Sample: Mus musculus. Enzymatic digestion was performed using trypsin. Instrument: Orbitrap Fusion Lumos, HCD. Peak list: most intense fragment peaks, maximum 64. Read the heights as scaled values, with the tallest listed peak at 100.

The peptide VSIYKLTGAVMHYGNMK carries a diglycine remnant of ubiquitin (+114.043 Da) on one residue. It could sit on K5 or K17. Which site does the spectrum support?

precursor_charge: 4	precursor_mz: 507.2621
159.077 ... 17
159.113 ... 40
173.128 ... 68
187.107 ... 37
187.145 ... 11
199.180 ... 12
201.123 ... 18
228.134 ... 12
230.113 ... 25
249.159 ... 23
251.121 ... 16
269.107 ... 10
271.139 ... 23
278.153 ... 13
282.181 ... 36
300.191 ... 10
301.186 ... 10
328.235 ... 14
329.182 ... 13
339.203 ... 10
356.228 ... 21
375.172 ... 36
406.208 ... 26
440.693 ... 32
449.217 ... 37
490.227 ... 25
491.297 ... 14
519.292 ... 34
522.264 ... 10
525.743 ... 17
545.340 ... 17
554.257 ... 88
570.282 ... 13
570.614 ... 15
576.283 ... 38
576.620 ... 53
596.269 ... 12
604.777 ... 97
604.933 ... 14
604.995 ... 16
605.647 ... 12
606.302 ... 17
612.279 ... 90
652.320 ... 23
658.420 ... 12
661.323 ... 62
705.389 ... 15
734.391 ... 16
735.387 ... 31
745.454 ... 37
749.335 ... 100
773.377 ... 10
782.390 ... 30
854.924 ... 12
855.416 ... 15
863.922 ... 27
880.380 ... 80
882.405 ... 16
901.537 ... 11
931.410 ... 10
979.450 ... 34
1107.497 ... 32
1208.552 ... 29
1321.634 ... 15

There is a fit between y11^2+ at 604.777, y5 at 612.279 and y6 at 749.335 and K5, and none between y11^2+ at 604.777, y5 at 612.279 and y6 at 749.335 and K17. The site is K5, that is, VSIYK[GG]LTGAVMHYGNMK.

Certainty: 99%
Annotation: 159.077: internal TG; 159.113: a2; 173.128: internal SI-CO; 187.107: b2; 201.123: internal SI; 228.134: internal GAV; 230.113: internal TGA; 269.107: internal MH; 278.153: y2; 282.181: b3-H2O; 300.191: b3; 328.235: internal K[GG]L-CO; 329.182: internal TGAV; 356.228: internal K[GG]L; 375.172: y6^2+; 406.208: internal YK[GG]; 440.693: y7^2+; 449.217: y4; 490.227: y8^2+; 519.292: internal IYK[GG]; 525.743: y9^2+; 554.257: y10^2+; 576.283: y14^3+; 576.620: y14^3+ isotope; 596.269: y11-NH3^2+; 604.777: y11^2+; 612.279: y5; 652.320: y12-H2O^2+; 661.323: y12^2+; 705.389: b5; 749.335: y6; 773.377: y13-H2O^2+; 782.390: y13^2+; 854.924: y14-H2O^2+; 855.416: y14-NH3^2+; 863.922: y14^2+; 880.380: y7; 979.450: y8; 1107.497: y10; 1208.552: y11; 1321.634: y12